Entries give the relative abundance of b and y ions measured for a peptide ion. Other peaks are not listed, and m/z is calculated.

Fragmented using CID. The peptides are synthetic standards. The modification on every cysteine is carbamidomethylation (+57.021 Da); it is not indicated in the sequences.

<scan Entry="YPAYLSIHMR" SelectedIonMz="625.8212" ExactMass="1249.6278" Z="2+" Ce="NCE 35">
<peakList>
<Peak mz="261.123" h="120" assignment="b2"/>
<Peak mz="306.159" h="70" assignment="y2"/>
<Peak mz="332.160" h="210" assignment="b3"/>
<Peak mz="378.713" h="20" assignment="y6++"/>
<Peak mz="443.218" h="220" assignment="y3"/>
<Peak mz="460.245" h="60" assignment="y7++"/>
<Peak mz="495.224" h="300" assignment="b4"/>
<Peak mz="495.763" h="70" assignment="y8++"/>
<Peak mz="544.289" h="999" assignment="y9++"/>
<Peak mz="556.302" h="130" assignment="y4"/>
<Peak mz="608.308" h="310" assignment="b5"/>
<Peak mz="643.334" h="509" assignment="y5"/>
<Peak mz="695.340" h="20" assignment="b6"/>
<Peak mz="756.419" h="589" assignment="y6"/>
<Peak mz="808.424" h="30" assignment="b7"/>
<Peak mz="919.482" h="430" assignment="y7"/>
<Peak mz="945.483" h="70" assignment="b8"/>
<Peak mz="990.519" h="440" assignment="y8"/>
<Peak mz="1076.523" h="60" assignment="b9"/>
<Peak mz="1087.572" h="40" assignment="y9"/>
</peakList>
</scan>

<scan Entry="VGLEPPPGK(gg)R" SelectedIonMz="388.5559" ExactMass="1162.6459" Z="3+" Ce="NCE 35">
<peakList>
<Peak mz="157.097" h="100" assignment="b2"/>
<Peak mz="175.119" h="20" assignment="y1"/>
<Peak mz="209.132" h="20" assignment="y2++"/>
<Peak mz="270.181" h="110" assignment="b3"/>
<Peak mz="286.169" h="320" assignment="y4++"/>
<Peak mz="334.696" h="769" assignment="y5++"/>
<Peak mz="383.222" h="709" assignment="y6++"/>
<Peak mz="399.224" h="280" assignment="b4"/>
<Peak mz="417.257" h="20" assignment="y2"/>
<Peak mz="447.743" h="140" assignment="y7++"/>
<Peak mz="474.278" h="220" assignment="y3"/>
<Peak mz="495.274" h="20" assignment="b9++"/>
<Peak mz="496.277" h="569" assignment="b5"/>
<Peak mz="504.285" h="300" assignment="y8++"/>
<Peak mz="532.796" h="470" assignment="y9++"/>
<Peak mz="571.331" h="999" assignment="y4"/>
<Peak mz="593.329" h="100" assignment="b6"/>
<Peak mz="668.384" h="80" assignment="y5"/>
<Peak mz="765.437" h="60" assignment="y6"/>
</peakList>
</scan>

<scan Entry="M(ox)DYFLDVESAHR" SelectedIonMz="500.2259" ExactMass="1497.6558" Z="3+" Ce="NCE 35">
<peakList>
<Peak mz="175.119" h="70" assignment="y1"/>
<Peak mz="235.627" h="46" assignment="y4++"/>
<Peak mz="263.070" h="139" assignment="b2"/>
<Peak mz="300.148" h="46" assignment="y5++"/>
<Peak mz="312.178" h="70" assignment="y2"/>
<Peak mz="349.683" h="349" assignment="y6++"/>
<Peak mz="383.215" h="93" assignment="y3"/>
<Peak mz="407.196" h="232" assignment="y7++"/>
<Peak mz="426.133" h="163" assignment="b3"/>
<Peak mz="463.738" h="790" assignment="y8++"/>
<Peak mz="470.247" h="349" assignment="y4"/>
<Peak mz="537.272" h="441" assignment="y9++"/>
<Peak mz="573.201" h="70" assignment="b4"/>
<Peak mz="599.290" h="256" assignment="y5"/>
<Peak mz="618.804" h="999" assignment="y10++"/>
<Peak mz="676.318" h="372" assignment="y11++"/>
<Peak mz="686.285" h="46" assignment="b5"/>
<Peak mz="698.358" h="46" assignment="y6"/>
<Peak mz="801.312" h="232" assignment="b6"/>
<Peak mz="813.385" h="46" assignment="y7"/>
<Peak mz="900.381" h="46" assignment="b7"/>
</peakList>
</scan>

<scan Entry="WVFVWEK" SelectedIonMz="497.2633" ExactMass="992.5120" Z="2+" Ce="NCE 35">
<peakList>
<Peak mz="276.155" h="20" assignment="y2"/>
<Peak mz="286.155" h="290" assignment="b2"/>
<Peak mz="433.223" h="40" assignment="b3"/>
<Peak mz="462.235" h="40" assignment="y3"/>
<Peak mz="532.292" h="20" assignment="b4"/>
<Peak mz="561.303" h="70" assignment="y4"/>
<Peak mz="708.372" h="999" assignment="y5"/>
<Peak mz="807.440" h="50" assignment="y6"/>
<Peak mz="847.414" h="40" assignment="b6"/>
</peakList>
</scan>

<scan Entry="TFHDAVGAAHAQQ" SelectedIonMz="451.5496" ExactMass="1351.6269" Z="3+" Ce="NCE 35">
<peakList>
<Peak mz="147.076" h="114" assignment="y1"/>
<Peak mz="313.156" h="76" assignment="y6++"/>
<Peak mz="336.161" h="240" assignment="b6++"/>
<Peak mz="341.667" h="177" assignment="y7++"/>
<Peak mz="364.672" h="25" assignment="b7++"/>
<Peak mz="386.182" h="101" assignment="b3"/>
<Peak mz="391.201" h="114" assignment="y8++"/>
<Peak mz="400.190" h="76" assignment="b8++"/>
<Peak mz="426.720" h="13" assignment="y9++"/>
<Peak mz="483.231" h="13" assignment="y4"/>
<Peak mz="504.238" h="51" assignment="b10++"/>
<Peak mz="539.757" h="89" assignment="b11++"/>
<Peak mz="552.763" h="51" assignment="y11++"/>
<Peak mz="554.268" h="89" assignment="y5"/>
<Peak mz="572.246" h="51" assignment="b5"/>
<Peak mz="603.786" h="999" assignment="b12++"/>
<Peak mz="625.305" h="25" assignment="y6"/>
<Peak mz="671.315" h="228" assignment="b6"/>
<Peak mz="682.327" h="152" assignment="y7"/>
<Peak mz="728.336" h="38" assignment="b7"/>
</peakList>
</scan>

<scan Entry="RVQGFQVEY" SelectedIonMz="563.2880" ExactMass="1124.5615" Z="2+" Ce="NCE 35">
<peakList>
<Peak mz="182.081" h="120" assignment="y1"/>
<Peak mz="256.177" h="20" assignment="b2"/>
<Peak mz="294.666" h="30" assignment="b5++"/>
<Peak mz="311.124" h="130" assignment="y2"/>
<Peak mz="358.696" h="40" assignment="b6++"/>
<Peak mz="384.235" h="80" assignment="b3"/>
<Peak mz="408.230" h="240" assignment="b7++"/>
<Peak mz="410.192" h="90" assignment="y3"/>
<Peak mz="441.257" h="20" assignment="b4"/>
<Peak mz="472.751" h="999" assignment="b8++"/>
<Peak mz="538.251" h="130" assignment="y4"/>
<Peak mz="588.325" h="220" assignment="b5"/>
<Peak mz="685.319" h="10" assignment="y5"/>
<Peak mz="716.384" h="260" assignment="b6"/>
<Peak mz="742.341" h="30" assignment="y6"/>
<Peak mz="815.452" h="619" assignment="b7"/>
<Peak mz="870.399" h="20" assignment="y7"/>
<Peak mz="944.495" h="410" assignment="b8"/>
</peakList>
</scan>

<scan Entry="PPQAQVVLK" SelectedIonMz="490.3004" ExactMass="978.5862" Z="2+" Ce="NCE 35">
<peakList>
<Peak mz="147.113" h="50" assignment="y1"/>
<Peak mz="195.113" h="20" assignment="b2"/>
<Peak mz="260.197" h="110" assignment="y2"/>
<Peak mz="323.171" h="40" assignment="b3"/>
<Peak mz="359.265" h="60" assignment="y3"/>
<Peak mz="393.248" h="20" assignment="y7++"/>
<Peak mz="394.208" h="20" assignment="b4"/>
<Peak mz="441.774" h="999" assignment="y8++"/>
<Peak mz="458.334" h="70" assignment="y4"/>
<Peak mz="522.267" h="50" assignment="b5"/>
<Peak mz="586.392" h="40" assignment="y5"/>
<Peak mz="621.336" h="180" assignment="b6"/>
<Peak mz="657.429" h="110" assignment="y6"/>
<Peak mz="720.404" h="300" assignment="b7"/>
<Peak mz="785.488" h="100" assignment="y7"/>
<Peak mz="833.488" h="230" assignment="b8"/>
<Peak mz="882.541" h="140" assignment="y8"/>
</peakList>
</scan>

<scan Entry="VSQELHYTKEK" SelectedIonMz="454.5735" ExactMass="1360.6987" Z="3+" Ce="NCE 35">
<peakList>
<Peak mz="187.108" h="80" assignment="b2"/>
<Peak mz="403.214" h="20" assignment="y6++"/>
<Peak mz="444.209" h="20" assignment="b4"/>
<Peak mz="524.277" h="60" assignment="y8++"/>
<Peak mz="557.293" h="10" assignment="b5"/>
<Peak mz="588.306" h="629" assignment="y9++"/>
<Peak mz="608.304" h="30" assignment="b10++"/>
<Peak mz="631.822" h="999" assignment="y10++"/>
<Peak mz="668.361" h="20" assignment="y5"/>
</peakList>
</scan>